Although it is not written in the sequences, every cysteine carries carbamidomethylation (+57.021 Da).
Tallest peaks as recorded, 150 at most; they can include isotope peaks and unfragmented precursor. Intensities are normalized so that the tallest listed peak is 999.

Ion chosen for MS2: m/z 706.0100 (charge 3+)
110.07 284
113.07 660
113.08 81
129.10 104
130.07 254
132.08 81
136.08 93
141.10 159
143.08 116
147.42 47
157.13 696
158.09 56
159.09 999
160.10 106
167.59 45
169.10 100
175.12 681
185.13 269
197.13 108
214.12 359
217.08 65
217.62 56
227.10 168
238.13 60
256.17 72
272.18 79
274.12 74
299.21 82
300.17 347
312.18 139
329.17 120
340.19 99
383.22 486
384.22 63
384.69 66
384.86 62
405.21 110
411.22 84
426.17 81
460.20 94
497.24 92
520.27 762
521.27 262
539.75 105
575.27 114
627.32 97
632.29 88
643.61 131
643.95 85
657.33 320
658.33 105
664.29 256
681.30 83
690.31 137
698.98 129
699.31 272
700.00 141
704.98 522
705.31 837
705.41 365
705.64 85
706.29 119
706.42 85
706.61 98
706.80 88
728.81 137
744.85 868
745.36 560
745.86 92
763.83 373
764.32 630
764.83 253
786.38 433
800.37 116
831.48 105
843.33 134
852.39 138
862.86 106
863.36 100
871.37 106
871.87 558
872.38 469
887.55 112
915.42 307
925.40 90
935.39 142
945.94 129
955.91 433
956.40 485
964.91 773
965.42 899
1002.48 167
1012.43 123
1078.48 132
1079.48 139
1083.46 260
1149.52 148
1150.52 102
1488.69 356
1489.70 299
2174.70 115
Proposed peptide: [+42.0106]-AIWSQPELAYEEHHAHR
How sure: 0.90
Mods: acetylation on the N-terminus
Mass error: +7.5 ppm
Matched intensity: 37%
Bond coverage: 11 of 16
Protein match: Xaa-Arg dipeptidase (PM20D2, Q8IYS1)
Position in protein: 44-60
Species: Homo sapiens
Observed mass: 2115.008 Da
Stretches of unproven order: A1-W3, S4-Q5, P6-L8
Ion assignments:
mz,ion
175.12,y1
312.18,y2
383.22,y3
520.27,y4
657.33,y5
329.17,y5++
786.38,y6
915.42,y7
1078.48,y8
539.75,y8++
1149.52,y9
575.27,y9++
1488.69,y12
744.85,y12++
852.39,y14++
158.09,y1-NH3
384.69,y6-H2O++
800.37,y13-NH3++
700.00,p-H2O+++
340.19,int(PEL)
411.22,int(PELA)
110.07,immonium H
136.08,immonium Y
159.09,immonium W
160.10,immonium W isotope
384.22,y3 isotope
521.27,y4 isotope
745.36,y12++ isotope
745.86,y12++ 2nd isotope
1079.48,y8 isotope
1150.52,y9 isotope
1489.70,y12 isotope

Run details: The material is from Homo sapiens. Proteins were proteolysed with trypsin. Method used for fragmentation: HCD.